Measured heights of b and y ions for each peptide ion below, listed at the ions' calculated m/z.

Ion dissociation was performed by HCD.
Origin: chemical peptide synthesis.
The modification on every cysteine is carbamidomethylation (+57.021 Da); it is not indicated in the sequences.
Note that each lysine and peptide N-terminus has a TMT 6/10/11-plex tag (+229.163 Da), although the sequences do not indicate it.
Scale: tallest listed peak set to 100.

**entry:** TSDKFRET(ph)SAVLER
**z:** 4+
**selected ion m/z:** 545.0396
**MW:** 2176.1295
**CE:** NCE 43
        m/z  height (%)       label
    175.119         100        y(1)
    445.771          48      b(4)++
    516.314          47        y(4)
    533.277          42        b(3)
    417.246          34        y(3)
    674.383          32        y(6)
    519.305          24      b(5)++
    587.351          20        y(5)
    398.573          18     b(6)+++
    304.162          13        y(2)
    331.218          11        b(1)
    418.250          11        b(2)
    441.587           7     b(7)+++
    625.332           6    b(12)+++
    661.877           3      b(7)++
    668.347           3    b(13)+++
$$$$

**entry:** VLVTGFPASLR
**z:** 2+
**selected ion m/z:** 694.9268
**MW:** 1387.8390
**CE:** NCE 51
        m/z  height (%)       label
    329.239         100        b(1)
    442.323          76        b(2)
    175.119          75        y(1)
    541.391          33        b(3)
    699.460          33        b(5)
    642.439          17        b(4)
    543.325          14        y(5)
    288.203          11        y(2)
    846.529           6        b(6)
    747.415           5        y(7)
    375.235           4        y(3)
    446.272           4        y(4)
    848.462           4        y(8)
    690.393           3        y(6)
    947.531           3        y(9)
   1060.615           2       y(10)
$$$$

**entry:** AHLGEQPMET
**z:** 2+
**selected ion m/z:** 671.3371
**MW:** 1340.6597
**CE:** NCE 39
        m/z  height (%)       label
    433.240         100      b(6)++
    438.266          47        b(2)
    737.414          40        b(5)
    865.473          33        b(6)
    369.211          29      b(5)++
    551.350          22        b(3)
    481.766          16      b(7)++
    608.372          13        b(4)
    301.207          12        b(1)
    477.201           9        y(4)
    120.066           3        y(1)
    249.108           3        y(2)
    380.149           3        y(3)
    547.287           2      b(8)++
$$$$

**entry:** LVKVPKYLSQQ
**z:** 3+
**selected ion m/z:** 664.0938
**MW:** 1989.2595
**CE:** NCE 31
        m/z  height (%)       label
    449.828         100      b(4)++
   1092.625          36        y(7)
    147.076          31        y(1)
    400.294          30      b(3)++
    815.057          29      b(8)++
    858.573          26      b(9)++
    922.602          26     b(10)++
    824.514          25     y(10)++
    343.254          21        b(1)
    676.983          19      b(6)++
    774.979          17      y(9)++
    758.515          13      b(7)++
    442.323          12        b(2)
    275.135           8        y(2)
    362.167           8        y(3)
    898.649           8        b(4)
    799.581           6        b(3)
    546.816           5      y(7)++
   1191.693           5        y(8)
$$$$